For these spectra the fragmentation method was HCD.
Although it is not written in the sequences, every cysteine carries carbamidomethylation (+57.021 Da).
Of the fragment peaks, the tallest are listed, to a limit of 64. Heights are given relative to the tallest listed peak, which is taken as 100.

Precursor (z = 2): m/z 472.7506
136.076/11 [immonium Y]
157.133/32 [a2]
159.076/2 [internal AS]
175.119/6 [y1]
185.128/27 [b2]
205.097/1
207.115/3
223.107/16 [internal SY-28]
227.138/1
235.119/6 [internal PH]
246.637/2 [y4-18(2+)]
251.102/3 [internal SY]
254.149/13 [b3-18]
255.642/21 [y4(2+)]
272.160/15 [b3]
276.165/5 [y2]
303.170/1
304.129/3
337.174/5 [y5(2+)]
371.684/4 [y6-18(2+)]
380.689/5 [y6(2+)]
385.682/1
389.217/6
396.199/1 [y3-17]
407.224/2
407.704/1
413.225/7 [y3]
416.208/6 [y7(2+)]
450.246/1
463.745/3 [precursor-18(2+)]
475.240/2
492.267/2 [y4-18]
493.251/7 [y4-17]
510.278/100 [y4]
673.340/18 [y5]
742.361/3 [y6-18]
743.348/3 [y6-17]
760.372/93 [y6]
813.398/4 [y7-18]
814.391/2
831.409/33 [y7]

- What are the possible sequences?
  LASYPHTR
Est. probability: 0.99
Lower-ranked matches: nothing close

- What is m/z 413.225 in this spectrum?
  The m/z 413.225 peak is y3, meaning the last 3 residues (HTR), charge 1+.

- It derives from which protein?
  Beta-1,3-N-acetylglucosaminyltransferase lunatic fringe (LFNG, Q8NES3), residues 214 to 221.

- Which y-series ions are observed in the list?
  y1, y2, y3, y4, y5, y6 and y7.

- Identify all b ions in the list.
  b2 and b3.